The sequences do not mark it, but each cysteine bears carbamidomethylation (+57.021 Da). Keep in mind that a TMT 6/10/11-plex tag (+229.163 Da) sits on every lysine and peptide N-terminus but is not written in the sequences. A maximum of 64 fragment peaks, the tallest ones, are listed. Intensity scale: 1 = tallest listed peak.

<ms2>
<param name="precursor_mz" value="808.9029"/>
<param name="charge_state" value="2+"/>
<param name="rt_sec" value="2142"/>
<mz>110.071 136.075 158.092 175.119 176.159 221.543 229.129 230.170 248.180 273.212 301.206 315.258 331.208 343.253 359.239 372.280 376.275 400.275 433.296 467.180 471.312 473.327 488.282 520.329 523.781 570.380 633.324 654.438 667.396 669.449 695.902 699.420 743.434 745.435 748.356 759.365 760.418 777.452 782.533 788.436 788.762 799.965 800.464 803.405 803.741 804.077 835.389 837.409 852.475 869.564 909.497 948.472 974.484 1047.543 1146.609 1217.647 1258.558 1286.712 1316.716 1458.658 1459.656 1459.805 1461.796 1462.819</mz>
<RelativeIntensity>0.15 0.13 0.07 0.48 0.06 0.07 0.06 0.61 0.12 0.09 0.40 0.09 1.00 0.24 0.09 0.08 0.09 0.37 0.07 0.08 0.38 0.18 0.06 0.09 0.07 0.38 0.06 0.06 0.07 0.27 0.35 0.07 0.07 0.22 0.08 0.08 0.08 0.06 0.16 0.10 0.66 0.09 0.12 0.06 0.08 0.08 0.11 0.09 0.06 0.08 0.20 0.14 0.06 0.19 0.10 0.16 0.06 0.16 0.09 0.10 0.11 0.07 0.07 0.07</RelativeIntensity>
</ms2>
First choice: GSGAMFGYEEIAR
Est. probability: 0.90
Mods: only the fixed ones
Mass error: +2.8 ppm
Backbone bonds with an ion: 5 of 12
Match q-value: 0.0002
Precursor neutral mass: 1615.791 Da
Fragment ions: 136.075 imm. Y; 158.092 y1-NH3; 175.119 y1; 229.129 y2-NH3; 230.170 cleaved tag; 359.239 y3; 488.282 y4; 633.324 b5; 837.409 b7; 1258.558 b10
Probably co-isolated: AVAVVLSGTGSDGVR [z=2] - 331.208 y3; 400.275 b2; 471.312 b3; 570.380 b4; 669.449 b5; 748.356 y8; 782.533 b6; 835.389 y9; 869.564 b7; 948.472 y10; 1047.543 y11; 1146.609 y12; 1217.647 y13; 1286.712 b12; 1316.716 y14

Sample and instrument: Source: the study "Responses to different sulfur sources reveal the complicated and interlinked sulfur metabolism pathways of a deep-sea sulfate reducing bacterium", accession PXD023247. The sample was prepared from Oceanidesulfovibrio marinus. Proteolysis was carried out with trypsin. Acquisition details: instrument Q Exactive Plus, fragmentation HCD.